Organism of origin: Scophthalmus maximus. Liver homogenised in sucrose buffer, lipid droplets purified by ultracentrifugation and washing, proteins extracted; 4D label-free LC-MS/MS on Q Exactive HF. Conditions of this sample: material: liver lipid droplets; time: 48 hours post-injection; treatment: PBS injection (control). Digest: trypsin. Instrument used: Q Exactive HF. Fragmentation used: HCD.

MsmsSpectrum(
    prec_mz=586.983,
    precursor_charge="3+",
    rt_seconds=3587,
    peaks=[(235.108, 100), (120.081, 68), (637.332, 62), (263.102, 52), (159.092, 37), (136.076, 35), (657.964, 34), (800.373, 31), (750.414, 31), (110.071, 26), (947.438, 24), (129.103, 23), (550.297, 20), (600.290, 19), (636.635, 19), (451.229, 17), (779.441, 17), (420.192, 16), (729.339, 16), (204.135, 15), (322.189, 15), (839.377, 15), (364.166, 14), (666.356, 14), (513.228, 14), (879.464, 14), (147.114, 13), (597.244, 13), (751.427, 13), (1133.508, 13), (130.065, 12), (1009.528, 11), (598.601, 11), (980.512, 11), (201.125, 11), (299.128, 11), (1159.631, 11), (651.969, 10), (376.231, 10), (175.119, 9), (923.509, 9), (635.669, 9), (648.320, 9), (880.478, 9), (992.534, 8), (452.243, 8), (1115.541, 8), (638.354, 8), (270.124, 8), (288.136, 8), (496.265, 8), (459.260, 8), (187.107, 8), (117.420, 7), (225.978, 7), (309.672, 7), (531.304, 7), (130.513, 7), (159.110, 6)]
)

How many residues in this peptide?
A total of 15 residues.

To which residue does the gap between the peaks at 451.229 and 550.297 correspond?
Gap of 99.068 observed, consistent with residue mass 99.068 for valine (V).

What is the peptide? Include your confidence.
SLLHNTLTELSVEFR, probability 99%

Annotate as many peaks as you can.
175.119 is y1, 322.189 is y2, 451.229 is y3, 550.297 is y4, 637.332 is y5, 750.414 is y6, 879.464 is y7, 980.512 is y8, 201.125 is b2, 666.356 is b6, 779.441 is b7, 880.478 is b8, 1009.528 is b9, 496.265 is b9-H2O^2+, 110.071 is H immonium, 120.081 is F immonium
Probably mixed in: DFLPQSHM[+15.9949]IEWFAEHVC[+57.0215]GK, charge 4, m/z 587.52; its peaks: 147.114 is y1, 204.135 is y2, 263.102 is b2, 364.166 is y3, 600.290 is y5, 729.339 is y6, 800.373 is y7, 947.438 is y8